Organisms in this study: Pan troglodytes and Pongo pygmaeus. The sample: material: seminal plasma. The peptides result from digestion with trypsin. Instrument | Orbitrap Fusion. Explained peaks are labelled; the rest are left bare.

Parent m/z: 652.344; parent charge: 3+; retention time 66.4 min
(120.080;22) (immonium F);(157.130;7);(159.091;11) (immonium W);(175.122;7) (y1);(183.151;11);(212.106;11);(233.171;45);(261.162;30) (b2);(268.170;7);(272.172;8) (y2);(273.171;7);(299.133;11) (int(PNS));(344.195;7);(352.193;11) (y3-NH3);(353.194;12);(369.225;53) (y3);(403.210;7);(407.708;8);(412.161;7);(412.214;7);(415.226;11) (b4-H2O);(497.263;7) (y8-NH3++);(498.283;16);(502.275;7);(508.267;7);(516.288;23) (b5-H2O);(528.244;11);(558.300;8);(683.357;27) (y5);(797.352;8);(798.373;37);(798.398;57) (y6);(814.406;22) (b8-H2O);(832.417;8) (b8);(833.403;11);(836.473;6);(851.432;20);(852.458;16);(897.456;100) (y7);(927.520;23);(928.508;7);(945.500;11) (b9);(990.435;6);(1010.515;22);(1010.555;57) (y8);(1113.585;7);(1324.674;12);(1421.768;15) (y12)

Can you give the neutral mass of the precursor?
The m/z less the proton mass (1.00728), all multiplied by 3, is 1954.010 Da.

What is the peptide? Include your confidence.
FLATTPNSLLVS(fo)WQPPR, probability 0.90

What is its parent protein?
Fibronectin (FN1, A0A6D2WFV4, Pan troglodytes), residues 2002 to 2018; the same sequence is also encoded elsewhere (other genes: 1).

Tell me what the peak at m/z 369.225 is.
The signal at m/z 369.225 corresponds to y3, namely the last 3 residues (PPR), charge 1+.

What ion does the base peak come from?
The ion observed at m/z 897.456 is y7. It represents the last 7 residues (VSWQPPR), charge 1+.

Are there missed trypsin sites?
None.